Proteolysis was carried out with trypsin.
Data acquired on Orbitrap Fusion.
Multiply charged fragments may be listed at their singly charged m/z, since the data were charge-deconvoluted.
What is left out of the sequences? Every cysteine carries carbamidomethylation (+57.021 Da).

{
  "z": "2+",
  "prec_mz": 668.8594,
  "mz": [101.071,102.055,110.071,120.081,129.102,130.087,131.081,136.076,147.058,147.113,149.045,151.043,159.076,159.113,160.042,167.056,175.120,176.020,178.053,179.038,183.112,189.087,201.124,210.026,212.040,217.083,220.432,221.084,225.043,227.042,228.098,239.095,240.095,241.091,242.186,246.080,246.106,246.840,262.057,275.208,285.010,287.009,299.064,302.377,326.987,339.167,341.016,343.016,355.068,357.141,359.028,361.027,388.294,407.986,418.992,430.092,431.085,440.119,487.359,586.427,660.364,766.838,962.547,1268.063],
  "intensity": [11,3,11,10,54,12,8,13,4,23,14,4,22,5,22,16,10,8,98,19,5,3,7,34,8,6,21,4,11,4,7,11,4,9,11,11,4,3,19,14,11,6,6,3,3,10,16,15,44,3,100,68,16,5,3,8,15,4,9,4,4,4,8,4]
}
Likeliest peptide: TGSENDFVVLKK
Assignment confidence: 90%
Modified residues: none
Formula: C59H97N15O20
Calculated monoisotopic mass: 1335.7034 Da
Matched intensity: 20%
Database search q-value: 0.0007
Taxon: Homo sapiens
Residues the ladder does not order: T1-G2, E4-F7
Identified fragments: imm. E 102.055, imm. F 120.081, y1-H2O 129.102, y1-NH3 130.087, a2 131.081, y1 147.113, b2 159.076, b3-H2O 228.098, b3 246.106, y2 275.208, b4-H2O 357.141, y3 388.294, y4 487.359, y5 586.427